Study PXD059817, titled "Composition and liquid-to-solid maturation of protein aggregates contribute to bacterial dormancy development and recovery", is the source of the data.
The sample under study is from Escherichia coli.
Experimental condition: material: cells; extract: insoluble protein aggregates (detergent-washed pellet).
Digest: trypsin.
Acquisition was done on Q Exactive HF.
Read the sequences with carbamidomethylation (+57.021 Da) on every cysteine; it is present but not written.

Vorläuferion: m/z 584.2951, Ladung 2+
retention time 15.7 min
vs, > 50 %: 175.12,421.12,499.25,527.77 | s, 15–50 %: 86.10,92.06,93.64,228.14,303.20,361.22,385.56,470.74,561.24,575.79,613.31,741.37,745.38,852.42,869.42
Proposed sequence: LGGAQQHDSVR (0.99)
Modified residues: none; Elemental formula: C47H78N18O17; Monoisotopic mass: 1166.5792 Da; Error: -3.1 ppm; Matched intensity: 62%; Backbone bonds with an ion: 7 of 10; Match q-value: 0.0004; From protein: Outer membrane protein W (ompW, P0A915); Location: 188-198; Observed mass: 1166.576 Da; Order taken from the database: A4-Q5, H7-D8, S9-V10
Peak assignments:
175.12 y1
361.22 y3
613.31 y5
741.37 y6
470.74 y8^2
499.25 y9^2
527.77 y10^2
228.14 b3
575.79 parent-NH3^2
86.10 immonium L/I